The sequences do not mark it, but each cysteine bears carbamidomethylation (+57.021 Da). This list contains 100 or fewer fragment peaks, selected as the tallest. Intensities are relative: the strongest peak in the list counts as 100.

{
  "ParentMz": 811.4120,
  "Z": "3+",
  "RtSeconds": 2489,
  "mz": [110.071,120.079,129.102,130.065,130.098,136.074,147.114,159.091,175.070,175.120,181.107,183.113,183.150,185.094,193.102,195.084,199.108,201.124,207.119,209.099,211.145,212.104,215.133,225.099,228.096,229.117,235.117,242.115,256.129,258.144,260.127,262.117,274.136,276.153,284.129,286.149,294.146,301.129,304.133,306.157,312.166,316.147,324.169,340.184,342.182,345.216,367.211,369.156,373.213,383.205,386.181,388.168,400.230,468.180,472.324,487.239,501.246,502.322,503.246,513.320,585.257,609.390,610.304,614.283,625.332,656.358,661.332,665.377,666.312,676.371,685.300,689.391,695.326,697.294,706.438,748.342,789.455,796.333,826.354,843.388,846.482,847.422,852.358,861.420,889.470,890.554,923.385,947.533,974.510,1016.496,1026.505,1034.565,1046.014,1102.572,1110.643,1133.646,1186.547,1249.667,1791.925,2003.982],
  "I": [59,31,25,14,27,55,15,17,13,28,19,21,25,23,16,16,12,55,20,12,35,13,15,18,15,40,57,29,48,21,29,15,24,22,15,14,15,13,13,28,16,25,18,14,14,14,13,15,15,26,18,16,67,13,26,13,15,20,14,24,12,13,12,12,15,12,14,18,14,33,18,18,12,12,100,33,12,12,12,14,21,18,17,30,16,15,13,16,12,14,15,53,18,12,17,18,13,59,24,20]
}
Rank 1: IDISPDNRDSWVSTGLYLPAGR (near certain)
Modifications: none
Molecular formula: C107H166N30O35
Theoretical neutral mass: 2431.2132 Da
Precursor mass error: +0.4 ppm
Measured neutral mass: 2431.214 Da
Order taken from the database: I1-D2, P5-D6, N7-D9, S10-W11, P19-G21
Ions assigned: {"136.074": "imm. Y", "159.091": "imm. W", "175.120": "y(1)", "201.124": "a(2)", "229.117": "b(2)", "286.149": "y(3)-NH3", "383.205": "y(4)-NH3", "386.181": "int. DNR", "400.230": "y(4)", "513.320": "y(5)", "676.371": "y(6)", "789.455": "y(7)", "846.482": "y(8)", "947.533": "y(9)", "1026.505": "b(9)", "1034.565": "y(10)", "1046.014": "y(19)++", "1102.572": "y(20)++", "1133.646": "y(11)", "1791.925": "y(16)", "2003.982": "y(18)"}

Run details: The sample under study is from Oryctolagus cuniculus cuniculus. Protease: trypsin. The peptides were measured on TripleTOF 5600.